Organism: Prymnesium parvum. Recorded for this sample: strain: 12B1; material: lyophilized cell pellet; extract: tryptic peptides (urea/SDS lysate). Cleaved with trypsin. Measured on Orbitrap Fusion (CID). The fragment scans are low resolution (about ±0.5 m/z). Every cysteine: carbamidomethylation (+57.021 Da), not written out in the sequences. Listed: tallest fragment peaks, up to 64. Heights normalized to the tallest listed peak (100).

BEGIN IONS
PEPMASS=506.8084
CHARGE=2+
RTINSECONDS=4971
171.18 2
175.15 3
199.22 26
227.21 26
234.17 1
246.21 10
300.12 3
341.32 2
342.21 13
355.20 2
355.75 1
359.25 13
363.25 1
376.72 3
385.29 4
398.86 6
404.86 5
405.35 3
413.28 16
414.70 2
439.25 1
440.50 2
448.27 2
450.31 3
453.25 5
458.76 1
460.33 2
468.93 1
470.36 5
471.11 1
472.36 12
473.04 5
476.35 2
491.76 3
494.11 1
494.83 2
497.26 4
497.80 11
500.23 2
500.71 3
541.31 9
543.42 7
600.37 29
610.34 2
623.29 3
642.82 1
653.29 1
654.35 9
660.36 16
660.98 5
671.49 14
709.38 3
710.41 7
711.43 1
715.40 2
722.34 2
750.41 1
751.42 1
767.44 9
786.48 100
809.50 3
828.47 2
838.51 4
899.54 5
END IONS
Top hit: ILDAGALLAR [firm]
Mods: none
Mass error: -5.4 ppm
Share of listed intensity explained: 74%
Protein: CRAL-TRIO domain-containing protein (AB1Y20_015182, A0AB34K009)
Organism: Prymnesium parvum
Observed mass: 1011.602 Da
Interpreted peaks: 175.15 is y1, 246.21 is y2, 359.25 is y3, 472.36 is y4, 543.42 is y5, 600.37 is y6, 671.49 is y7, 786.48 is y8, 899.54 is y9, 450.31 is y9^2+, 227.21 is b2, 342.21 is b3, 413.28 is b4, 470.36 is b5, 541.31 is b6, 654.35 is b7, 767.44 is b8, 838.51 is b9, 341.32 is y3-H2O, 199.22 is a2, 385.29 is a4, 497.80 is prec-H2O^2+